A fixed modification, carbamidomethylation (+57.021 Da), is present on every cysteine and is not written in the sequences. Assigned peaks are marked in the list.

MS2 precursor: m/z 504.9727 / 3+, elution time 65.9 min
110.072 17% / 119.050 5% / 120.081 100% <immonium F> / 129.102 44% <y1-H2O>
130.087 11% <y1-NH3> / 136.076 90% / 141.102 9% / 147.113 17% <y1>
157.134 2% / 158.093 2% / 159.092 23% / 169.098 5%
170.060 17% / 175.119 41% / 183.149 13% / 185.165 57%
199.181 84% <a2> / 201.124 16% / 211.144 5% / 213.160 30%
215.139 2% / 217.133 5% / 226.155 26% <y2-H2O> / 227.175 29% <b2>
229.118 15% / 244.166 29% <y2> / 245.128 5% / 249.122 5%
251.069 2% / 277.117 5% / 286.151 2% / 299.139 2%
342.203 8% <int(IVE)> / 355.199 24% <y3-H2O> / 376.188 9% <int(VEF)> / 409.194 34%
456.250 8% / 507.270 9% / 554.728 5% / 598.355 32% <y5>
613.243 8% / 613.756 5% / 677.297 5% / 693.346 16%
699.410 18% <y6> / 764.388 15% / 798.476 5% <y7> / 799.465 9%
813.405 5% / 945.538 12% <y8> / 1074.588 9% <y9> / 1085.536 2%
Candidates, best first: {"IIIVEFVTPKEPK": 0.99}
Modified residues: none | Elemental formula: C73H121N15O19 | Matched intensity: 48% | Bonds covered: 8 of 12 | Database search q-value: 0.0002 | Order not fixed by the main ion series: I3-V4, P9-E11

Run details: Sampled organism(s): Arabidopsis thaliana. The sample: strain: Col-0; material: roots; treatment: naphthyl acetic acid; dose: 5 µM; time: 3 days after treatment (17 days growth); medium: 0.3x Murashige and Skoog, 1% sucrose, liquid; extract: anti-GFP co-immunoprecipitation of crosslinked microsomes. Cleaved with trypsin. The data come from Q Exactive.